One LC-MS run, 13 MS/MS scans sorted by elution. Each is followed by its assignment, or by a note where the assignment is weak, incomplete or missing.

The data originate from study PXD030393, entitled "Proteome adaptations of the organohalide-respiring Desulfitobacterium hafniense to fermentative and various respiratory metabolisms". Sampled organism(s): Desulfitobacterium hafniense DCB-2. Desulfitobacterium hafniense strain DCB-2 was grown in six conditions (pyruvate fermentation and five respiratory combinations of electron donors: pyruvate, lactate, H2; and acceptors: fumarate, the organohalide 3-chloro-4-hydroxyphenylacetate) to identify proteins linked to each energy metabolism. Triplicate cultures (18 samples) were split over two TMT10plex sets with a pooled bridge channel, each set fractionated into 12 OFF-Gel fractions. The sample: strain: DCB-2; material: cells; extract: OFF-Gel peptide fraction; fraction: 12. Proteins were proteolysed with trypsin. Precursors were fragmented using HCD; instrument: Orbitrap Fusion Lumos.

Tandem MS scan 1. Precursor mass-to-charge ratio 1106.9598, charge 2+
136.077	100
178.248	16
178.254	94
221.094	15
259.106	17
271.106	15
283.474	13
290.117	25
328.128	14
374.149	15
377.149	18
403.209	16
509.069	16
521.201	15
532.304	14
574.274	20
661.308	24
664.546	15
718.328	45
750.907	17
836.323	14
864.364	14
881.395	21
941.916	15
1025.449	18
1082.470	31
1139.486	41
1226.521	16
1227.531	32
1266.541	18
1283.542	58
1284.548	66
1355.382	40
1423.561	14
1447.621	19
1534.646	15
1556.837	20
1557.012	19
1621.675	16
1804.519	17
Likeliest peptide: no confident match

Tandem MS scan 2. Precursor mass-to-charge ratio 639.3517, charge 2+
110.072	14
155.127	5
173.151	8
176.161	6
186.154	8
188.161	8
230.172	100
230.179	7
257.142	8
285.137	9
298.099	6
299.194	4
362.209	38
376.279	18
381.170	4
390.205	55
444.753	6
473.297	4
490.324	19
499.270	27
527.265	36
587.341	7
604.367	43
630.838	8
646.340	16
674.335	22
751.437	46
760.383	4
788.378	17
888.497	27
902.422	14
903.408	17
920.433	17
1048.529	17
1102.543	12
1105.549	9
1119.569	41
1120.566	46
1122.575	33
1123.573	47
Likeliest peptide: no reliable match

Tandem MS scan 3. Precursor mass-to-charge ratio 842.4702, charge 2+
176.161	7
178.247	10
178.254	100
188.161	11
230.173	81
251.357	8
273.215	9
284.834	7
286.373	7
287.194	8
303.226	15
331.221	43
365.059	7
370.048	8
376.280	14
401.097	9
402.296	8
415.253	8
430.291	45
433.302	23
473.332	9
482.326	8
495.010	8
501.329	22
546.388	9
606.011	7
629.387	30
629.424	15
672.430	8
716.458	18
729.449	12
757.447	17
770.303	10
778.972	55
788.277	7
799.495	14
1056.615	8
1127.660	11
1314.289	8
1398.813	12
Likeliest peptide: [TMT6plex]-TVAQQM[Oxidation]SM[Oxidation]LGK[TMT6plex] [0.98]
From protein: CRISPR-associated protein Cas5 (Dhaf_3937, B8FSG3)
Fragment ions: 230.173 = whole tag, 430.291 = b2, 331.221 = b1, 629.387 = b4, 433.302 = y2, 501.329 = b3, 716.458 = y5-CH4SO, 757.447 = b5, 303.226 = a1, 629.424 = y4-CH4SO, 376.280 = y1, 729.449 = a5, 473.332 = a3, 546.388 = y3, 402.296 = a2

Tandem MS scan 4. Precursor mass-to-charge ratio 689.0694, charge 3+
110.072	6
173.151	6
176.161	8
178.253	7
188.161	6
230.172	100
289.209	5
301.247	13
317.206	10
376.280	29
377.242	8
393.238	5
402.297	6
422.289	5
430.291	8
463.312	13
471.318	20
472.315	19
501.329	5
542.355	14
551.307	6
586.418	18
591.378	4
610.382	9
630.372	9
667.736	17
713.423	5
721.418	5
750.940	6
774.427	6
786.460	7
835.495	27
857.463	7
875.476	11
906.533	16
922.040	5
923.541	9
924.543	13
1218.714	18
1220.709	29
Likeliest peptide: [TMT6plex]-SIAESGTIM[Oxidation]STRPIK[TMT6plex] [0.99]
From protein: LPXTG-motif cell wall anchor domain protein (Dhaf_4303, B8FUN8)
Fragment ions: 230.172 = whole tag, 376.280 = y1, 586.418 = y3, 667.736 = prec-CH4SO^3, 875.476 = b7, 317.206 = b1, 630.372 = b4, 430.291 = b2, 857.463 = b7-H2O, 774.427 = b6, 402.297 = a2, 422.289 = y5^2, 501.329 = b3, 289.209 = a1

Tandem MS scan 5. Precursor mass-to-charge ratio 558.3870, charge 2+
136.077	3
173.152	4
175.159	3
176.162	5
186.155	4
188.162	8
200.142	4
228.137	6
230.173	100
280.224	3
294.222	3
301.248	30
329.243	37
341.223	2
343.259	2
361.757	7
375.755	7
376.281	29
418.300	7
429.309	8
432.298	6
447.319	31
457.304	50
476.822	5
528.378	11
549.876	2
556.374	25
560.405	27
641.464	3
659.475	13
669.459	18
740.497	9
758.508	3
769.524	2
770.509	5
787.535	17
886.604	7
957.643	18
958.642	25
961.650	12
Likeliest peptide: [TMT6plex]-VVGALAK[TMT6plex] [0.40]
Fragment ions: 230.173 = whole tag, 329.243 = b1, 447.319 = y2, 301.248 = a1, 376.281 = y1, 560.405 = y3, 556.374 = b4, 669.459 = b5, 787.535 = y6, 528.378 = a4, 740.497 = b6, 429.309 = y2-H2O, 228.137 = int VGA, 770.509 = y6-NH3, 641.464 = a5, 549.876 = prec-NH3^2, 341.223 = int VGAL

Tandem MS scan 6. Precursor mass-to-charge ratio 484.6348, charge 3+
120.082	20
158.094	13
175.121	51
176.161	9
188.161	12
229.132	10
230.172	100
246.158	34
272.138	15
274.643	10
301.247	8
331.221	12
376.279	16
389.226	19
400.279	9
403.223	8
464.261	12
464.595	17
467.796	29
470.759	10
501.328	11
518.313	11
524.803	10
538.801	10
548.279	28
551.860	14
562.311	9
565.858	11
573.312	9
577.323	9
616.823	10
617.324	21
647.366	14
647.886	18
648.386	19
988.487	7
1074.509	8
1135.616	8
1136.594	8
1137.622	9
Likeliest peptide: [TMT6plex]-FAEK[TMT6plex]PVFR [0.65]
Fragment ions: 230.172 = whole tag, 175.121 = y1, 467.796 = b4^2, 120.082 = imm F, 158.094 = y1-NH3, 518.313 = y4, 565.858 = b6^2, 577.323 = b3

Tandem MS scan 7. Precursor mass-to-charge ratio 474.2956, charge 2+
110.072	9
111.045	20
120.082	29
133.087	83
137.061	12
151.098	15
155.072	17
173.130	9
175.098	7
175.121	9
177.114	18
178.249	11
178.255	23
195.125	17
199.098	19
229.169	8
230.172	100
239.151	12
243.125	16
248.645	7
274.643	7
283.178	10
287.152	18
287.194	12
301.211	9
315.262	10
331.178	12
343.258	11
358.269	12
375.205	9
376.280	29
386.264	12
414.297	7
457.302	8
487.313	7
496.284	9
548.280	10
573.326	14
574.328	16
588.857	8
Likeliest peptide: not identified

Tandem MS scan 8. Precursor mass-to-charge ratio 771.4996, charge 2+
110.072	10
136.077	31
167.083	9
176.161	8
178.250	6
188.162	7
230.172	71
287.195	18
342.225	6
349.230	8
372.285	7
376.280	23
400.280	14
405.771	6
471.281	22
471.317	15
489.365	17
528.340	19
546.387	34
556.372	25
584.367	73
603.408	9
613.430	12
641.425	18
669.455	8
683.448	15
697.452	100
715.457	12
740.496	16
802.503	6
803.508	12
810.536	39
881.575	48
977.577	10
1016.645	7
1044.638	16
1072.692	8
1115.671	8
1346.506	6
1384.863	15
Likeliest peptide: [TMT6plex]-GLAGLVAQNK[TMT6plex]L [0.98]
From protein: Methyl-accepting chemotaxis sensory transducer (Dhaf_0686, B8FVW4)
Fragment ions: 230.172 = whole tag, 528.340 = b4, 287.195 = b1, 641.425 = b5, 489.365 = y2, 740.496 = b6, 471.317 = b3, 400.280 = b2, 613.430 = a5, 603.408 = y3, 372.285 = a2, 802.503 = y5

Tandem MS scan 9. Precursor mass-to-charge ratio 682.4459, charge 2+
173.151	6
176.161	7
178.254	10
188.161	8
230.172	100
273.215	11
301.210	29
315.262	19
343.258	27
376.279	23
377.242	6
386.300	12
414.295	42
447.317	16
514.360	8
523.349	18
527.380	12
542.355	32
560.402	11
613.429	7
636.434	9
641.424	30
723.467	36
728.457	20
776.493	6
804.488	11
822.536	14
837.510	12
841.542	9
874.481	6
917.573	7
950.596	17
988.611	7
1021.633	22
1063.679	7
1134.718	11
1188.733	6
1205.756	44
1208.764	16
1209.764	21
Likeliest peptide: [TMT6plex]-IVGAASIFK[TMT6plex] [0.85]
From protein: PAS domain-containing protein (DSY4410, Q24P43)
Fragment ions: 230.172 = whole tag, 723.467 = y4, 641.424 = b5, 343.258 = b1, 376.279 = y1, 1021.633 = y8, 728.457 = b6, 315.262 = a1, 523.349 = y2, 841.542 = b7, 636.434 = y3, 613.429 = a5, 988.611 = b8, 776.493 = y5-H2O

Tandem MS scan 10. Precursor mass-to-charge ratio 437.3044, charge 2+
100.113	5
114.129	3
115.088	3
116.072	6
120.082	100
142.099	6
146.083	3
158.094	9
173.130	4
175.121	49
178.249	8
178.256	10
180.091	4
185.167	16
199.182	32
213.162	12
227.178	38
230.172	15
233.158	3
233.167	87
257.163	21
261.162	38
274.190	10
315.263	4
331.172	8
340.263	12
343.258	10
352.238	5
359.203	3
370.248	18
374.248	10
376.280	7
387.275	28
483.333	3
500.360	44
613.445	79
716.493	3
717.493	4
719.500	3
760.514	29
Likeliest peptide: unassigned

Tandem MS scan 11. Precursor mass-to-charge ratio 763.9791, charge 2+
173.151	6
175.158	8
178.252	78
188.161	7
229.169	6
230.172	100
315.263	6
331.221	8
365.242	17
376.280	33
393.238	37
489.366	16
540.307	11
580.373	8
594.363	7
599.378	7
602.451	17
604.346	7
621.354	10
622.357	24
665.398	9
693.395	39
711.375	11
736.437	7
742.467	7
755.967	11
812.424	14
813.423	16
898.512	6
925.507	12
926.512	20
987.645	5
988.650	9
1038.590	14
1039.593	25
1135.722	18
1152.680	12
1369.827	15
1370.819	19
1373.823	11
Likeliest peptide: [TMT6plex]-YFGNTLLLK[TMT6plex] [0.98]
From protein: Polysaccharide biosynthesis protein (Dhaf_4497, B8FWK0)
Fragment ions: 230.172 = whole tag, 393.238 = b1, 376.280 = y1, 365.242 = a1, 602.451 = y3, 489.366 = y2, 812.424 = b5, 1038.590 = b7, 925.507 = b6, 711.375 = b4, 540.307 = b2, 987.645 = y7

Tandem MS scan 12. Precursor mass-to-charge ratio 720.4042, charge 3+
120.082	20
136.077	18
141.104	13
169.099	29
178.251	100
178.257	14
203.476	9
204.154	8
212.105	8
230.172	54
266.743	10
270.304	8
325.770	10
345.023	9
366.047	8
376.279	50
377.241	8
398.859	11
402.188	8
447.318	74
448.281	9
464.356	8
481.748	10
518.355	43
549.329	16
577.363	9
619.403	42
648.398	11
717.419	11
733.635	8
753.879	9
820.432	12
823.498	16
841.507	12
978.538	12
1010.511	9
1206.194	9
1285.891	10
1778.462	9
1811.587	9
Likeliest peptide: no confident match

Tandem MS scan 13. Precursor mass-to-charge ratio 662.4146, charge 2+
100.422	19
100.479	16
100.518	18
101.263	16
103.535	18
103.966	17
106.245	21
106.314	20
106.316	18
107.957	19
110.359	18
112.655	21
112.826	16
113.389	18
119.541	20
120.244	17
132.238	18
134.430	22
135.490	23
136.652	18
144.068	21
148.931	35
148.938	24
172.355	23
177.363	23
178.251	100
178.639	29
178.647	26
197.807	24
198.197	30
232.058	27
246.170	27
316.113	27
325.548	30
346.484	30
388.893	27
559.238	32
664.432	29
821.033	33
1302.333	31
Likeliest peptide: none found